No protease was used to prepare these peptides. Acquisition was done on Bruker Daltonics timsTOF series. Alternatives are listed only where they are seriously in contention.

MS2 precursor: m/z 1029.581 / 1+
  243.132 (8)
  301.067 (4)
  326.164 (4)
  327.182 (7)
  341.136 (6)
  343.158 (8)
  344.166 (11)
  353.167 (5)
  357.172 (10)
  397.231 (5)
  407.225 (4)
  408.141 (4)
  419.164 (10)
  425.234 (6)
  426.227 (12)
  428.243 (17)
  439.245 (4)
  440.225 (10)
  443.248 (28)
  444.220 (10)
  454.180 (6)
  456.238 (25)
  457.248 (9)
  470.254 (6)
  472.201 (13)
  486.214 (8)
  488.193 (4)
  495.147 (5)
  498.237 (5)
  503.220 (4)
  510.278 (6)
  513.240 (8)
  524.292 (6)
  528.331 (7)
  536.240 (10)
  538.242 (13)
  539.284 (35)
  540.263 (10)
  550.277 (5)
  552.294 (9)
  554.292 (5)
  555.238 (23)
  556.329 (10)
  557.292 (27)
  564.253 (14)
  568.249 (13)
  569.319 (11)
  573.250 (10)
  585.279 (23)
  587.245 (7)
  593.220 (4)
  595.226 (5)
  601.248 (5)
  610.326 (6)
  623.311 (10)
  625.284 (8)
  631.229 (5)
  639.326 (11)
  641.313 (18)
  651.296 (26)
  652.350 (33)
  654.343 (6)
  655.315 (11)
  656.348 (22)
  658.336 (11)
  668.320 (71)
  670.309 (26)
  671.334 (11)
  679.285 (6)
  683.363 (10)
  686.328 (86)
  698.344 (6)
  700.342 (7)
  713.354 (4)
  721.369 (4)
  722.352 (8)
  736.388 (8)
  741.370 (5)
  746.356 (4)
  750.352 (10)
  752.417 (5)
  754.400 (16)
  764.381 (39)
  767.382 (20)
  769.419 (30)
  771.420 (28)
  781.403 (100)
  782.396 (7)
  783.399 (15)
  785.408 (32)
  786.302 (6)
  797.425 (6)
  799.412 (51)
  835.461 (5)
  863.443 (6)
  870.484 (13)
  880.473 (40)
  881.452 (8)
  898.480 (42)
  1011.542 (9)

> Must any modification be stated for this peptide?
No.

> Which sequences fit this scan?
IENVETLVL
Confidence: 99%
Could also be: none

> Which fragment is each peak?
m/z 781.40: b7-18
m/z 686.33: b6
m/z 668.32: b6-18
m/z 799.41: b7
m/z 898.48: b8
m/z 880.47: b8-18
m/z 443.25: internal-VETL
m/z 771.42: a7
m/z 557.29: a5
m/z 456.24: b4
m/z 585.28: b5
m/z 428.24: a4
m/z 568.25: b5-17
m/z 870.48: a8
m/z 472.20: internal-ENVE
m/z 658.34: a6
m/z 556.33: y5-18
m/z 357.17: b3
m/z 457.25: b4 M+1
m/z 343.16: internal-ENV
m/z 243.13: b2
m/z 881.45: b8-17
m/z 782.40: b7-17

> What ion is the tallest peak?
The ion b7-18 gives the peak at m/z 781.403; it corresponds to the first 7 residues (IENVETL), charge 1+ after loss of water.